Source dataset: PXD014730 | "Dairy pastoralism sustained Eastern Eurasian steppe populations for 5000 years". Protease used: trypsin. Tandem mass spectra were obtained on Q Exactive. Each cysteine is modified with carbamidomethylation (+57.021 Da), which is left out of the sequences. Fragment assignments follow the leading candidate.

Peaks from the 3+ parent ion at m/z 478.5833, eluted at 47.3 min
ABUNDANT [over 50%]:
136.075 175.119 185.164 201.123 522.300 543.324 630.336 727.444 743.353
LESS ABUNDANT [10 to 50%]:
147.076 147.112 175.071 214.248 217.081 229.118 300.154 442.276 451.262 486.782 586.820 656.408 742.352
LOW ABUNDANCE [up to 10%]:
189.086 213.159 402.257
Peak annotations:
- y1 +R, 175.119
- y3 +AR, 402.257
- y8^2, 451.262
- y9^2 +A, 486.782
- y10^2 +A, 522.300
- y11^2 +E, 586.820
- y12^2 +S, 630.336
- b2 +SS, 175.071
- a2, 147.076
First choice: SSSEAATLVADARR
P(correct): 99%
Modifications: none; Calculated monoisotopic mass: 1432.7270 Da; Share of listed intensity explained: 35%; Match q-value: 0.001; Measured neutral mass: 1432.728 Da